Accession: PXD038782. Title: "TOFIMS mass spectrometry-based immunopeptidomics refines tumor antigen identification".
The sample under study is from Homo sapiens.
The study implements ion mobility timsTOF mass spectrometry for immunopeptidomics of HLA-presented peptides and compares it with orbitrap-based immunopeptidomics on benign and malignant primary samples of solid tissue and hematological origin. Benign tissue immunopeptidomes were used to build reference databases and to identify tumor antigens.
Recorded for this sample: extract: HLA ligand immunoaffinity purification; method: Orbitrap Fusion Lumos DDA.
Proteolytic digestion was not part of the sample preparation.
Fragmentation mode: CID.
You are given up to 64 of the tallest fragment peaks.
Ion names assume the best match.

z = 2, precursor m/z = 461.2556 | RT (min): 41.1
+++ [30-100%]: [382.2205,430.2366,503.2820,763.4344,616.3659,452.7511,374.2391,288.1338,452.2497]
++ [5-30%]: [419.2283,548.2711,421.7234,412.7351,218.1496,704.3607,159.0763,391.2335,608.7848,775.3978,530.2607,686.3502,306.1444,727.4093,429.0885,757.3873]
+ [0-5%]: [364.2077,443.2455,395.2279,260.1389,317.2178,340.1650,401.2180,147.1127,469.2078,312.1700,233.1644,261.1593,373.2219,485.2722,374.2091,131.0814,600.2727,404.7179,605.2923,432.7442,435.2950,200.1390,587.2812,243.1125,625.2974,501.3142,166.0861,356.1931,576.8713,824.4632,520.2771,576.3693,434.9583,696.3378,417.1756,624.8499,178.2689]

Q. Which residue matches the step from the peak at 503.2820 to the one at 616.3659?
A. They sit 113.0839 apart, and that matches leucine or isoleucine (L/I) (residue mass 113.0841).

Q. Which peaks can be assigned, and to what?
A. {"147.1127": "y1 +K", "218.1496": "y2 +A", "317.2178": "y3 +V", "374.2391": "y4 +G", "503.2820": "y5 +E", "616.3659": "y6 +L", "763.4344": "y7 +F", "382.2205": "y7(2+)", "432.7442": "y8(2+) +T", "159.0763": "b2 +GT", "306.1444": "b3 +F", "419.2283": "b4 +L", "548.2711": "b5 +E", "605.2923": "b6 +G", "704.3607": "b7 +V", "775.3978": "b8 +A", "200.1390": "y2-18", "485.2722": "y5-18", "288.1338": "b3-18", "401.2180": "b4-18", "530.2607": "b5-18", "587.2812": "b6-18", "686.3502": "b7-18", "757.3873": "b8-18", "131.0814": "a2", "391.2335": "a4", "520.2771": "a5", "452.2497": "parent-18(2+)", "233.1644": "int. FL-28", "261.1593": "int. FL"}

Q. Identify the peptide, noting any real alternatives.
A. GTFLEGVAK, probability 99%

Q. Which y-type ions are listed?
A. y1, y2, y3, y4, y5, y6, y7 and y8.

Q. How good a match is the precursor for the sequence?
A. Compared with the calculated m/z (461.2556), the error amounts to -0.1 ppm.